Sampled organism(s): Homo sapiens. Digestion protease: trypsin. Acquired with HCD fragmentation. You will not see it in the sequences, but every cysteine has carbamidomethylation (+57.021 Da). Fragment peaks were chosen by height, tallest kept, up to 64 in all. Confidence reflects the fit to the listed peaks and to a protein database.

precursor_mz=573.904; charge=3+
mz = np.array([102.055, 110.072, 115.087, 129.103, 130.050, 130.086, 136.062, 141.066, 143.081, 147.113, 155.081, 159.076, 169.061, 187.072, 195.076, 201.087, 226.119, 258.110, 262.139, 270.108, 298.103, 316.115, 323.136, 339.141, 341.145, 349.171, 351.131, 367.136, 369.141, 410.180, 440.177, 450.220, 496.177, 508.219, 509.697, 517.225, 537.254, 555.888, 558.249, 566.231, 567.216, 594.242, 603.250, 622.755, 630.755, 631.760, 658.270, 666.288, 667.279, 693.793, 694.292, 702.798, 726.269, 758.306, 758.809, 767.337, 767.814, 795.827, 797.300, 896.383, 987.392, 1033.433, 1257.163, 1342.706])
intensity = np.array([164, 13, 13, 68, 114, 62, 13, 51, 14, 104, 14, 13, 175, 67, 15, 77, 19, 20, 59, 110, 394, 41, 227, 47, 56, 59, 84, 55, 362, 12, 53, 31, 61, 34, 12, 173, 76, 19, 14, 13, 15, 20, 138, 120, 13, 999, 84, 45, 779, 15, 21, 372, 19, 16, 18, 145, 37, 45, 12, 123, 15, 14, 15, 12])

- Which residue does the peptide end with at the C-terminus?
  K = lysine.

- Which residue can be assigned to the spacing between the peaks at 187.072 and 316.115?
  The step is 129.043; glutamate (E) has residue mass 129.043 and matches it.

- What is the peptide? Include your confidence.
  * EGEAAGGDHETESTSDK - confident

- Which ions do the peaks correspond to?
  147.11 -> y1; 262.14 -> y2; 349.17 -> y3; 450.22 -> y4; 537.25 -> y5; 666.29 -> y6; 767.34 -> y7; 896.38 -> y8; 1033.43 -> y9; 517.23 -> y9^2; 603.25 -> y11^2; 631.76 -> y12^2; 667.28 -> y13^2; 702.80 -> y14^2; 795.83 -> y16^2; 187.07 -> b2; 316.12 -> b3; 129.10 -> y1-18; 130.09 -> y1-17; 508.22 -> y9-18^2; 566.23 -> y10-17^2; 594.24 -> y11-18^2; 622.76 -> y12-18^2; 658.27 -> y13-18^2; 693.79 -> y14-18^2; 694.29 -> y14-17^2; 758.31 -> y15-18^2; 758.81 -> y15-17^2; 169.06 -> b2-18; 298.10 -> b3-18; 369.14 -> b4-18; 440.18 -> b5-18; 102.06 -> a1; 159.08 -> a2; 115.09 -> int. AA-28; 143.08 -> int. AA; 201.09 -> int. EA; 258.11 -> int. GEA; 367.14 -> int. GGDH; 110.07 -> imm(H)

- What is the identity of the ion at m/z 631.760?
  The peak at m/z 631.760 comes from y12^2, that is, the last 12 residues (GGDHETESTSDK), charge 2+.

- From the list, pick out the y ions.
  y1, y2, y3, y4, y5, y6, y7, y8, y9, y11, y12, y13, y14 and y16.

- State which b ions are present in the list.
  b2 and b3.